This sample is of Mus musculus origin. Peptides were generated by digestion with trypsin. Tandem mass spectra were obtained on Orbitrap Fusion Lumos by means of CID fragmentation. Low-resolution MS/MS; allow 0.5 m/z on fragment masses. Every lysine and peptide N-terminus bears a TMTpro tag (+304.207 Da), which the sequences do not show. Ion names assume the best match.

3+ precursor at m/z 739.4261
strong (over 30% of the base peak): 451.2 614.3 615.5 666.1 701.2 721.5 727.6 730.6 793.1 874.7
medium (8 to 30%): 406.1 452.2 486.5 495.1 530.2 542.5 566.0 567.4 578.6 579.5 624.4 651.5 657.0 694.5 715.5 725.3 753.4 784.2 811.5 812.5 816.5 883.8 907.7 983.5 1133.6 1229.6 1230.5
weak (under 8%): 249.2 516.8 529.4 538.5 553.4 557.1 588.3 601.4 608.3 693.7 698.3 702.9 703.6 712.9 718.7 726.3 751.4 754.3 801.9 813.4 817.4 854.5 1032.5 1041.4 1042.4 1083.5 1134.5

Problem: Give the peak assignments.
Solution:
* 451.2 = y1
* 614.3 = y2
* 715.5 = y3
* 816.5 = y4
* 1083.5 = y7
* 542.5 = y7^2
* 793.1 = y12^2
* 703.6 = b4
* 1032.5 = b7
* 516.8 = b7^2
* 1133.6 = b8
* 567.4 = b8^2
* 651.5 = b10^2
* 701.2 = b11^2
* 751.4 = b12^2
* 801.9 = b13^2
* 883.8 = b14^2
* 698.3 = y3-NH3
* 874.7 = b14-H2O^2
* 452.2 = y1 13C
* 817.4 = y4 13C
* 1134.5 = b8 13C

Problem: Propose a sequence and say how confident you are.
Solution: VIDASELTPAVTTYK
Certainty: 0.99
Other contenders: none found

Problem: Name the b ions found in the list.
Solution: b4, b7, b8, b10, b11, b12, b13 and b14.

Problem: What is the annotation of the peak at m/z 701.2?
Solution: m/z 701.2, ion b11^2, the first 11 residues (VIDASELTPAV), charge 2+.

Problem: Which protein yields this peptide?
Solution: Immunoglobulin G-binding protein G (spg, P06654, Streptococcus sp.), residues 286 to 300.

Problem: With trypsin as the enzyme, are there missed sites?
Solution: No, none.